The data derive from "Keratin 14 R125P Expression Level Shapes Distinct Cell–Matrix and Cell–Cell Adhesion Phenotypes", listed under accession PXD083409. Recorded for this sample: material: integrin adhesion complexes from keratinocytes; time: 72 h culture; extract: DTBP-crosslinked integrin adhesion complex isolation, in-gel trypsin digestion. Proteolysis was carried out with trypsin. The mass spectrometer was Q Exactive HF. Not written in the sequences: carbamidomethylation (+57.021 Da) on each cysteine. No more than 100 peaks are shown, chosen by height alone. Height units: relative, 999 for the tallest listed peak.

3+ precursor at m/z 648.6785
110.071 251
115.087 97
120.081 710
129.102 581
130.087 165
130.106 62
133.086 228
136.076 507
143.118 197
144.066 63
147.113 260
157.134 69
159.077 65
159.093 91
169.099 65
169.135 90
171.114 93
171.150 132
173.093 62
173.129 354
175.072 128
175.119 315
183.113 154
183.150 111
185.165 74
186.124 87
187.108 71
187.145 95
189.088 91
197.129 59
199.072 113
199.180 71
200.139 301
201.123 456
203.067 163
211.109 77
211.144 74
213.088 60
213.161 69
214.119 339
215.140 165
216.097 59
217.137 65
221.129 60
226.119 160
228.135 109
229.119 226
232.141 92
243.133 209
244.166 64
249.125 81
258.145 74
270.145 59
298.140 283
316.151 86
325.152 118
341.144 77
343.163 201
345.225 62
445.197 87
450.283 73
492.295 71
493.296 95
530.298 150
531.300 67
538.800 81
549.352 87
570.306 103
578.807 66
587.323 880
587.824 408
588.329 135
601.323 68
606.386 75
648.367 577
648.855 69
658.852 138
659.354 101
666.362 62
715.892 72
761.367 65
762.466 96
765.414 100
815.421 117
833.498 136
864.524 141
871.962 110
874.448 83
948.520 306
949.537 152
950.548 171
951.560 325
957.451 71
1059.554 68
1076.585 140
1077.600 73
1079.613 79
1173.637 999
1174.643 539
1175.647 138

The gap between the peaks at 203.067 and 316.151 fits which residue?
Peak-to-peak difference 113.084; matches leucine or isoleucine (L/I), residue mass 113.084.

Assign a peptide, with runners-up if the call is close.
DSLEVNIPQDANVVFKR (confidence 0.99)

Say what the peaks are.
m/z 175.119: y1+ +R
m/z 450.283: y3+ +FK
m/z 549.352: y4+ +V
m/z 762.466: y6+ +NV
m/z 833.498: y7+ +A
m/z 948.520: y8+ +D
m/z 1076.585: y9+ +Q
m/z 538.800: y9++
m/z 1173.637: y10+ +P
m/z 587.323: y10++
m/z 203.067: b2+ +DS
m/z 316.151: b3+ +L
m/z 445.197: b4+ +E
m/z 1059.554: y9-NH3+
m/z 578.807: y10-NH3++
m/z 298.140: b3-H2O+
m/z 175.072: a2+
m/z 325.152: int EVN-H2O
m/z 341.144: int PQD
m/z 343.163: int EVN
m/z 120.081: Imm-F
m/z 587.824: y10++ iso1
m/z 588.329: y10++ iso2
m/z 1174.643: y10+ iso1
m/z 1175.647: y10+ iso2

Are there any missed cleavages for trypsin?
1 (after K16).

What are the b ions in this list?
b2, b3 and b4.